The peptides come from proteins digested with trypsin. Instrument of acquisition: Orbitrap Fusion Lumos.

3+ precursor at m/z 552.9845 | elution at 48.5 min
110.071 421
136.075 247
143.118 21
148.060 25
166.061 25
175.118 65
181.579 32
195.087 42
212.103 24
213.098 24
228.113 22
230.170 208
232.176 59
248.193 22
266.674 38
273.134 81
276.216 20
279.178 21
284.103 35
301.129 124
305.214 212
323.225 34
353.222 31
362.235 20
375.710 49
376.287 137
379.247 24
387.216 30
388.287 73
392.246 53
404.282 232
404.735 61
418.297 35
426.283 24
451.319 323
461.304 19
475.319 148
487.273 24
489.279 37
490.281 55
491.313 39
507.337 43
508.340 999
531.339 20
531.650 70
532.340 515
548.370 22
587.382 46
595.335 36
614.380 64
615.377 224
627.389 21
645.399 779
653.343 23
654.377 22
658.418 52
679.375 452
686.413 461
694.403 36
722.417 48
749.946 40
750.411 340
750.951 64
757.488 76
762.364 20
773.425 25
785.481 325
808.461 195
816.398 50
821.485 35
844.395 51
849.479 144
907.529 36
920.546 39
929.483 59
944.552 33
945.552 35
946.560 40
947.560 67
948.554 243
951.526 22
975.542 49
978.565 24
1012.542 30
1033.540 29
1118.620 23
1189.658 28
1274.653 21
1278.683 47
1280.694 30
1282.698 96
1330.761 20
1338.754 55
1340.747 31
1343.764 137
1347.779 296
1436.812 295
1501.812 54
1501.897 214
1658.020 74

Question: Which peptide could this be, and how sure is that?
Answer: [TMTpro]-VAGM[Oxidation]AVYHGK[TMTpro]
Probability: 99%

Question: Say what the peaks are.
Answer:
immonium H 110.071
immonium Y 136.075
internal HG 195.087
internal YH-CO 273.134
internal YH 301.129
tag ion 305.214
a1 376.287
b1 404.282
y4++ 404.735
y1 451.319
b2 475.319
y2-NH3 491.313
y2 508.340
precursor-CH4SO+++ 531.650
b3 532.340
b4-CH4SO 615.377
y3-H2O 627.389
y3 645.399
b4 679.375
b5-CH4SO 686.413
a5 722.417
b5 750.411
b6-CH4SO 785.481
y4 808.461
a6 821.485
b6 849.479
y5 907.529
y6 978.565
b7 1012.542
y8-CH4SO 1118.620
y9-CH4SO 1189.658

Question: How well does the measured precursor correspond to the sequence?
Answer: The calculated m/z comes out at 552.9844, for an error of +0.1 ppm.

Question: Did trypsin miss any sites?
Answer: It has none.

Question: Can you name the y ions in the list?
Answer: y1, y2, y3, y4, y5 and y6.